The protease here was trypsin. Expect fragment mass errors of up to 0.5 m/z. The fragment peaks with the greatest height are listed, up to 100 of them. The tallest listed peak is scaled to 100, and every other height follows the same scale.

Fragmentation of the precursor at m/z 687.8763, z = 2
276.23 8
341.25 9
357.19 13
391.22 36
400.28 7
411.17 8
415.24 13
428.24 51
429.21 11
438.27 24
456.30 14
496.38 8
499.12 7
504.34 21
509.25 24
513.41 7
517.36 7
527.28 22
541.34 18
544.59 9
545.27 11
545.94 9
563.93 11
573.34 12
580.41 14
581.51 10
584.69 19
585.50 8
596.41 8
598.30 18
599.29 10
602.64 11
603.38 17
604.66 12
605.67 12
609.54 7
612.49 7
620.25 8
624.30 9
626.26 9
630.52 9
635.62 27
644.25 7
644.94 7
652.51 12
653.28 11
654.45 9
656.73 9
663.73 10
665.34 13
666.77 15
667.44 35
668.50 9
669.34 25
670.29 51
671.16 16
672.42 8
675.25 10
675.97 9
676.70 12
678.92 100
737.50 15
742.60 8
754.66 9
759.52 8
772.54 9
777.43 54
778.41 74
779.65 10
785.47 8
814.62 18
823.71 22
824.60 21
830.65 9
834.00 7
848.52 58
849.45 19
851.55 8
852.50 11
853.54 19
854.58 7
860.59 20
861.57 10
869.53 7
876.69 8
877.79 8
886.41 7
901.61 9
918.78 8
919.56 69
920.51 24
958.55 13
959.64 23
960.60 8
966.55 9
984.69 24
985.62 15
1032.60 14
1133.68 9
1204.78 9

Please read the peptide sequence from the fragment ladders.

Converting the precursor at m/z 687.8763 (2+) to neutral mass gives 1373.738 Da.

Series: y; read from: C-terminus; start: water plus a proton (19.018):
y2 276.23: +257.21 = possibly A + W, or C(+57.02) + P, or E + K/Q, or R + T
y3 391.22: +114.99 = D
y4 504.34: +113.12 = L/I
y5 603.38: +99.04 = V
y7 777.43: +174.05 = perhaps S + S
y8 848.52: +71.09 = A
y9 919.56: +71.04 = A
y10 1032.60: +113.04 = L/I
y11 1133.68: +101.08 = T
y12 1204.78: +71.10 = A
Remaining mass between the last y ion and MH+: 169.97 = possibly A + V, or G + L/I

b series (read from the N-terminus; start 1.007, a proton):
b(n) 456.30: +455.29 = an unassigned stretch
b(n) 527.28: +70.98 = A
b(n) 772.54: +245.26 = possibly M + N
b(n) 984.69: +212.15 = possibly D + P, or L/I + V
From: last b ion; to: whole peptide (MH+ - H2O); difference: 372.04 = perhaps W + W

Combined: [169.97 Da]ATLAA[174.05 Da]VLD[257.21 Da]. These steps give only the mass of each gap. Any L could be I.

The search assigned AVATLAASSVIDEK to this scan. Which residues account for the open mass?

169.97: AV, 170.106 by calculation
174.05: SS, 174.064 by calculation
257.21: EK, 257.138 by calculation
Its calculated mass is 1373.740 Da, and the precursor gives 1373.738.

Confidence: confident, 99%
Fragment assignments:
276.23	y2
391.22	y3
504.34	y4
603.38	y5
777.43	y7
848.52	y8
919.56	y9
1032.60	y10
1133.68	y11
1204.78	y12
652.51	y13++
456.30	b5
527.28	b6
772.54	b9
984.69	b11
672.42	y6-H2O
759.52	y7-H2O
438.27	b5-H2O
580.41	b7-H2O
667.44	b8-H2O
853.54	b10-H2O
428.24	a5
678.92	precursor-H2O++
668.50	b8-H2O iso1
849.45	y8 iso1
854.58	b10-H2O iso1
920.51	y9 iso1
985.62	b11 iso1